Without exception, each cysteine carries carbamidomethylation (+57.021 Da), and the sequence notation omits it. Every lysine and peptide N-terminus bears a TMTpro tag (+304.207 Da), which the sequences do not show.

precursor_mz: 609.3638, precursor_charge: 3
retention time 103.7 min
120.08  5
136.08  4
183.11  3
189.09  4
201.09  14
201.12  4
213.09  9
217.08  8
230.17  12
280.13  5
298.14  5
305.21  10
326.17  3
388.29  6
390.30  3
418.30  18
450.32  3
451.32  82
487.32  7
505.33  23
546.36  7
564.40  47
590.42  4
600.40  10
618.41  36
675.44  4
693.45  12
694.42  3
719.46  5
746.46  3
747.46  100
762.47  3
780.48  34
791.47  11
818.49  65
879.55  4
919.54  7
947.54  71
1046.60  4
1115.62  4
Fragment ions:
mz,ion
451.32,y1
564.40,y2
693.45,y3
780.48,y4
879.55,y5
418.30,b1
505.33,b2
618.41,b3
747.46,b4
818.49,b5
947.54,b6
1046.60,b7
675.44,y3-18
762.47,y4-18
487.32,b2-18
600.40,b3-18
1115.62,b8-18
390.30,a1
590.42,a3
719.46,a4
919.54,a6
183.11,internal SL-18
189.09,internal SE-28
201.09,internal EA
201.12,internal SL
217.08,internal SE
305.21,tag ion
Match: LSLEAEVSELK - 0.99
Modifications: only the fixed ones; Molecular formula: C69[13C]14H142N14[15N]4O26; Precursor error: +0.1 ppm; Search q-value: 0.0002; Protein match: Myosin-14 (Myh14, Q6URW6); Organism: Mus musculus; Measured neutral mass: 1825.070 Da; Order taken from the database: none

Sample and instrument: Origin (species): Mus musculus. The sample: material: chondrocytes; extract: total protein (unenriched); fraction: 03. The digestion used trypsin. Acquisition was done on Orbitrap Fusion Lumos.